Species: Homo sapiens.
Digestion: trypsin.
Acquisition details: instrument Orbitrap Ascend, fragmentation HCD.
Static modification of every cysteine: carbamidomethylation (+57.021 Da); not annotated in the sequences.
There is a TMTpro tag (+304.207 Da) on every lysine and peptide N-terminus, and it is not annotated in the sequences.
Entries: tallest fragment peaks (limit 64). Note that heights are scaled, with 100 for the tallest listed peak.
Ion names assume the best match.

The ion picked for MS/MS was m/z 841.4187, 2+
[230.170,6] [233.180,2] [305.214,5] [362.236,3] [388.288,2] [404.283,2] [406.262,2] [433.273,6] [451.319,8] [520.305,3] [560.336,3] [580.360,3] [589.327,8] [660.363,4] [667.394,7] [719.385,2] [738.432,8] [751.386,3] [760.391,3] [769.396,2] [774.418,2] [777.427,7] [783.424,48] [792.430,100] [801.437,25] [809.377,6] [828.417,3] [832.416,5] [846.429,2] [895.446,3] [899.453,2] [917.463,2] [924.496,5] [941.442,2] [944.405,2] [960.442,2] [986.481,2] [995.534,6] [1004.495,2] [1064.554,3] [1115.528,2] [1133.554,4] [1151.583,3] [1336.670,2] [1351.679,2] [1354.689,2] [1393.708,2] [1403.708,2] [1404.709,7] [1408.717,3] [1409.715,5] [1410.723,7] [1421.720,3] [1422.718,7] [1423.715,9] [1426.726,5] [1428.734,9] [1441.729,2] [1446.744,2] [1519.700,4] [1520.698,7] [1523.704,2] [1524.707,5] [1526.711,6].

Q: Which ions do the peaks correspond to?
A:
| m/z | ion |
|---|---|
| 451.319 | y1 +K |
| 580.360 | y2 +E |
| 667.394 | y3 +S |
| 738.432 | y4 +A |
| 924.496 | y6 +GE |
| 995.534 | y7 +A |
| 362.236 | b1 +G |
| 433.273 | b2 +A |
| 520.305 | b3 +S |
| 944.405 | b7 |
| 1064.554 | y8-H3PO4 |
| 1151.583 | y9-H3PO4 |
| 589.327 | b4-H3PO4 |
| 660.363 | b5-H3PO4 |
| 846.429 | b7-H3PO4 |
| 917.463 | b8-H3PO4 |
| 1004.495 | b9-H3PO4 |
| 792.430 | p-H3PO4^2+ |
| 832.416 | p-H2O^2+ |
| 305.214 | intact tag |

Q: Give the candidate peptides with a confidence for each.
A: GASS[+79.9663]AGEASEK
P(correct): 98%
Also possible: -

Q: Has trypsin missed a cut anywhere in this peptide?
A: The peptide contains none.